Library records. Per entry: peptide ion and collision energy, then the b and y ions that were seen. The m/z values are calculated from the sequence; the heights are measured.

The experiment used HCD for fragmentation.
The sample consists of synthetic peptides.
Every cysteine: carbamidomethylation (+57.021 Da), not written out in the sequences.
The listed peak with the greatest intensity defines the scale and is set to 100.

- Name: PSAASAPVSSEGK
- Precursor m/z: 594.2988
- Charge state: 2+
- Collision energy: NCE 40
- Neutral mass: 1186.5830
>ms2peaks
703.362 100 [y7] | 256.129 58 [b3] | 507.241 55 [y5] | 185.092 46 [b2] | 204.134 27 [y2] |
420.209 26 [y4] | 861.431 25 [y9] | 327.166 21 [b4] | 774.399 19 [y8] | 1090.537 17 [y12] |
932.468 15 [y10] | 1003.505 14 [y11] | 333.177 12 [y3] | 606.309 7 [y6] | 147.113 7 [y1] |
414.198 6 [b5] | 485.235 6 [b6] | 352.185 3 [y7^2] | 582.288 2 [b7] | 681.357 1 [b8]
$$$$

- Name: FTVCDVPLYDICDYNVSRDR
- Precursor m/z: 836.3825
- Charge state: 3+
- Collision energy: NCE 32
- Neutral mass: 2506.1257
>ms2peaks
893.415 100 [y14^2] | 1080.478 36 [y17^2] | 942.949 30 [y15^2] | 1000.463 21 [y16^2] | 649.301 21 [y10^2] |
249.123 18 [b2] | 1130.012 15 [y18^2] | 175.119 13 [y1] | 909.454 9 [y7] | 788.346 7 [y12^2] |
623.249 5 [b5] | 455.230 4 [y7^2] | 844.888 3 [y13^2] | 706.815 3 [y11^2] | 1180.536 2 [y19^2] |
348.192 2 [b3] | 1297.595 2 [y10] | 290.146 1 [y2] | 533.279 1 [y4] | 746.390 1 [y6] |
592.759 1 [y9^2]
$$$$

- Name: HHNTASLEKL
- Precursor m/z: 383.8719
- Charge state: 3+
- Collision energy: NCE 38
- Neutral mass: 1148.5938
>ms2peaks
275.125 100 [b2] | 260.197 37 [y2] | 195.088 23 [b3^2] | 245.611 20 [b4^2] | 389.168 14 [b3] |
490.216 10 [b4] | 389.239 9 [y3] | 138.066 9 [b2^2] | 132.102 7 [y1] | 589.356 4 [y5] |
561.253 3 [b5] | 502.324 2 [y4] | 648.285 2 [b6]
$$$$

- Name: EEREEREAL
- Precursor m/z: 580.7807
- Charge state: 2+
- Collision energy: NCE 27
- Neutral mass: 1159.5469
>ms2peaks
516.259 100 [y8^2] | 544.236 39 [b4] | 451.738 24 [y7^2] | 515.233 23 [b8^2] | 479.715 20 [b7^2] |
415.194 16 [b3] | 617.325 14 [y5] | 673.279 9 [b5] | 132.102 6 [y1]
$$$$

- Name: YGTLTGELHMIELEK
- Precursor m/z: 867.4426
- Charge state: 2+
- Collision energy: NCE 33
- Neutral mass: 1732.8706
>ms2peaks
322.140 100 [b3] | 1299.661 93 [y11] | 1198.614 88 [y10] | 899.466 60 [y7] | 518.282 45 [y4] |
221.092 43 [b2] | 147.113 42 [y1] | 762.407 40 [y6] | 1012.550 37 [y8] | 389.239 36 [y3] |
650.334 36 [y11^2] | 631.366 29 [y5] | 276.155 28 [y2] | 706.876 22 [y12^2] | 1345.646 19 [b12] |
785.911 19 [y14^2] | 757.400 19 [y13^2] | 1103.519 17 [b10] | 1141.592 16 [y9] | 972.479 16 [b9] |
1412.745 16 [y12] | 599.810 14 [y10^2] | 1216.603 13 [b11] | 1458.730 10 [b13] | 1587.772 7 [b14] |
435.224 6 [b4] | 673.326 6 [b12^2] | 536.271 6 [b5] | 835.420 5 [b8] | 450.236 4 [y7^2] |
722.336 4 [b7] | 1570.815 4 [y14] | 1513.793 3 [y13] | 506.778 3 [y8^2] | 486.743 2 [b9^2] |
794.390 2 [b14^2] | 593.293 2 [b6]
$$$$

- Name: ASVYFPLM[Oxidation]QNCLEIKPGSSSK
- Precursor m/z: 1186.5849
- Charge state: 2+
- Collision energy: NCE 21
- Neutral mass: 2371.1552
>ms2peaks
902.950 100 [y16^2] | 562.283 77 [y6] | 976.484 58 [y17^2] | 1804.893 38 [y16] | 690.378 31 [y7] |
1058.016 24 [y18^2] | 1810.887 22 [b15] | 803.462 20 [y8] | 1682.792 16 [b14] | 568.277 12 [b5] |
1569.708 11 [b13] | 421.208 10 [b4] | 1107.550 10 [y19^2] | 1113.532 8 [b20^2] | 932.505 8 [y9] |
1440.665 7 [b12] | 1594.756 7 [y14] | 1319.662 5 [y12] | 925.449 5 [b8] | 258.145 4 [b3] |
1447.721 4 [y13] | 1053.507 4 [b9]
$$$$